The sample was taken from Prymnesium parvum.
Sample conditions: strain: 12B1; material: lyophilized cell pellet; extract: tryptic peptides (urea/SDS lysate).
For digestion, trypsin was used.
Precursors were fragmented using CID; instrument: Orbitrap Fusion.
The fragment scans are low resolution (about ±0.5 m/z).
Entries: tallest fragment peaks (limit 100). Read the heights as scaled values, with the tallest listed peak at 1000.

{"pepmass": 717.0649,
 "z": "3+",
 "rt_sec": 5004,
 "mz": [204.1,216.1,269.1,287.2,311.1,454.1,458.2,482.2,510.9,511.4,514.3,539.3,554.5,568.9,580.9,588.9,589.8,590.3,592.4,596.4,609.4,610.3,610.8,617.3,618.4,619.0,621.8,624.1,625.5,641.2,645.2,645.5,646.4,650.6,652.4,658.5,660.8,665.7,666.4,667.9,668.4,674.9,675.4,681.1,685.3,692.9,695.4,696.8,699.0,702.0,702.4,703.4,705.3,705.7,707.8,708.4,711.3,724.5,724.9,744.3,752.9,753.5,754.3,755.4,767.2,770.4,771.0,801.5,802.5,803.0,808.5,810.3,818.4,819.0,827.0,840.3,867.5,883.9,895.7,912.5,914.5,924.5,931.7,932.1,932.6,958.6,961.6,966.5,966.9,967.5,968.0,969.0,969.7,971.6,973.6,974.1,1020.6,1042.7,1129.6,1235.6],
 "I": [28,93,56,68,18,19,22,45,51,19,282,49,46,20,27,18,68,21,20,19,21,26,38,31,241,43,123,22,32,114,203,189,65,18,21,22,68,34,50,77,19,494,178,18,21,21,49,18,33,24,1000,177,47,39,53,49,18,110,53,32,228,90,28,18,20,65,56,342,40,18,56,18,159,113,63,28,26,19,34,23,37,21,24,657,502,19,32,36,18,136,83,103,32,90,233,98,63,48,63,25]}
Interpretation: IVLGRPGNNVSAGLVGMPNVGK
Reliability: secure
Other candidates: -
Mods: none | Chemical formula: C93H161N29O27S | Matched intensity: 48% | Bond coverage: 11 of 21 | Protein match: Obg-like ATPase 1 (AB1Y20_012637, A0AB34IKV2) | Location: 13-34 | Species: Prymnesium parvum | Stretches of unproven order: I1-V2, L3-R5, P6-V10, P18-V20, G21-K22
Ion assignments: 204.1 y2 | 514.3 y5 | 645.5 y6 | 702.4 y7 | 801.5 y8 | 914.5 y9 | 971.6 y10 | 1042.7 y11 | 1129.6 y12 | 969.0 y20²⁺ | 539.3 b5 | 1020.6 b10 | 510.9 b10²⁺ | 554.5 b11²⁺ | 1235.6 b13 | 674.9 b14²⁺ | 724.5 b15²⁺ | 752.9 b16²⁺ | 818.4 b17²⁺ | 973.6 b20²⁺ | 685.3 y7-NH3 | 618.4 b13²⁺ or b6-H2O | 646.4 y6+i | 703.4 y7+i | 802.5 y8+i